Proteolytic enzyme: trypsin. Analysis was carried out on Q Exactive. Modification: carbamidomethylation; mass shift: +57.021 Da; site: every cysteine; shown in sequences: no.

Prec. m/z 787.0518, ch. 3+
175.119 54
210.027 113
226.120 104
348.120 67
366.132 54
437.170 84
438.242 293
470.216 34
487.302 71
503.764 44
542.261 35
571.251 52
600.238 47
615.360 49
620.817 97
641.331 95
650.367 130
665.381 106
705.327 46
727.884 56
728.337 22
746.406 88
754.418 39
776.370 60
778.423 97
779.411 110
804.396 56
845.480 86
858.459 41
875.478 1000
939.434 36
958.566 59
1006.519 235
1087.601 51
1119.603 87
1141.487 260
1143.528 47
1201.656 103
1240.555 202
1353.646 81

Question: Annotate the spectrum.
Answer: y1 +R (175.119) | y4 +AIQ (487.302) | y5 +Y (650.367) | y6 +Q (778.423) | y7 +P (875.478) | y7^2 (438.242) | y8 +M (1006.519) | y8^2 (503.764) | y9 +I (1119.603) | b3 +DSY (366.132) | b4 +A (437.170) | b5 +Y (600.238) | b6 +K (728.337) | b8 +PN (939.434) | b8^2 (470.216) | b10 +SD (1141.487) | b10^2 (571.251) | b11 +V (1240.555) | b12 +I (1353.646) | y7-NH3 (858.459) | y10-NH3 (1201.656) | b3-H2O (348.120) | int(PQ) (226.120)

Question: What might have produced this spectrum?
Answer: DSYAYKPNSDVIMPQYAIQR (99%)
Probably co-isolated: MNKNELVSAVAEAAK, 2+, precursor 787.91. Ions: y8 (746.406) | y9 (845.480) | y10 (958.566) | y11 (1087.601)